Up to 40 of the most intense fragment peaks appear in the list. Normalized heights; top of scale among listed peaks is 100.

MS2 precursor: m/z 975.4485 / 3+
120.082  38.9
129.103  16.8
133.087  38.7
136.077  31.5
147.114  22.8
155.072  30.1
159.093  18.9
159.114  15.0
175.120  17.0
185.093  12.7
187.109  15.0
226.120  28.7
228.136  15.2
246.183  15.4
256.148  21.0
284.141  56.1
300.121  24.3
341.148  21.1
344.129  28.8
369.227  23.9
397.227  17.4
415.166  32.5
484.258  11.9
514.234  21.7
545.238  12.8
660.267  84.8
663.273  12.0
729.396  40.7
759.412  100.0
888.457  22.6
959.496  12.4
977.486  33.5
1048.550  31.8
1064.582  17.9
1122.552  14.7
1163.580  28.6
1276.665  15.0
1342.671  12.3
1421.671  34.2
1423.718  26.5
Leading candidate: SVSSSPWLPQDGFDPSDYAEPMDAVVK (0.90)
PTMs: none; Formula: C130H190N30O45S; Theoretical neutral mass: 2923.3222 Da; Mass error: +0.5 ppm; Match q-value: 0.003; Protein: Rho GTPase-activating protein 35 (ARHGAP35, Q9NRY4); Observed mass: 2923.324 Da; Residues whose order the peaks leave open: S1-V2, S3-D14, P15-D17, P21-V25
Fragment annotation:
120.082  immonium F
129.103  y1-H2O
136.077  immonium Y
147.114  y1
159.093  immonium W
159.114  a2
187.109  b2
246.183  y2
300.121  internal DPS
341.148  internal PQD
344.129  internal PMD
397.227  internal PWL
415.166  internal PMDA
484.258  internal SPWL
514.234  internal PMDAV
545.238  internal PQDGF
660.267  internal PQDGFD
759.412  y7
888.457  y8
959.496  y9
1122.552  y10
1421.671  y13

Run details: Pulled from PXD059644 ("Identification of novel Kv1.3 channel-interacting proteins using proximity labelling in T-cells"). Derived from Homo sapiens. Proteins were subjected to digestion with trypsin. Spectra were acquired on Q Exactive. Multiply charged fragments may be listed at their singly charged m/z, since the data were charge-deconvoluted.